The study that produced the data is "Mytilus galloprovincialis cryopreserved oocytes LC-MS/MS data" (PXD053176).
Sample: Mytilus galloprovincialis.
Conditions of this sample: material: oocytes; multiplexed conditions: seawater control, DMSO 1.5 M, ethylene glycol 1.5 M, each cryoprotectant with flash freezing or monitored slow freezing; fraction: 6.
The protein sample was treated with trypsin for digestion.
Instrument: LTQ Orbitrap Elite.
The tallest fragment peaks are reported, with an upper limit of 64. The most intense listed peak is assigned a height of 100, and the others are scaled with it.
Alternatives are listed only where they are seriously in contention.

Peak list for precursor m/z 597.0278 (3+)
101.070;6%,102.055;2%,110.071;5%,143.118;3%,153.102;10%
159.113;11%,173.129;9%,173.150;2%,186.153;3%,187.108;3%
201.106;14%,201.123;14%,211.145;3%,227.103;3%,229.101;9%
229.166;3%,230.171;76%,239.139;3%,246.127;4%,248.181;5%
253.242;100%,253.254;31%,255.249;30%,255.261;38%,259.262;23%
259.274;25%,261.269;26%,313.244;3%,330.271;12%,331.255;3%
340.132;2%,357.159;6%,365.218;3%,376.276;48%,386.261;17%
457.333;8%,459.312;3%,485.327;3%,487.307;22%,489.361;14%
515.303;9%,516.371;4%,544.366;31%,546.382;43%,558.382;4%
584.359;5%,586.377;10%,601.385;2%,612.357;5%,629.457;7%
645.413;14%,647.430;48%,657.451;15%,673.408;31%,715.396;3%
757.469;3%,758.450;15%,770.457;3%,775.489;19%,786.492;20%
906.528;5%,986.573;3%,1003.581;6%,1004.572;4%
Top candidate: ISVK(tmt)EPMQTGIK(tmt)
Chance of being right: 98%
Modified residues: a TMT 6/10/11-plex tag on K4 and a TMT 6/10/11-plex tag on K12; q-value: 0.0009; From protein: ATP synthase subunit alpha (MGAL_10B056553, A0A8B6CRC1); Protein's organism: Mytilus galloprovincialis; Observed mass: 1788.062 Da
Assigned peaks:
101.070 imm(Q)
102.055 imm(E)
173.129 a2
201.123 b2
230.171 cleaved tag
357.159 internal PMQ
376.276 y1
489.361 y2
544.366 internal SVK(tmt)
546.382 y3
584.359 internal K(tmt)EP
586.377 internal VK(tmt)E
629.457 a4
647.430 y4
657.451 b4
673.408 internal SVK(tmt)E
775.489 y5
786.492 b5
906.528 y6
1003.581 y7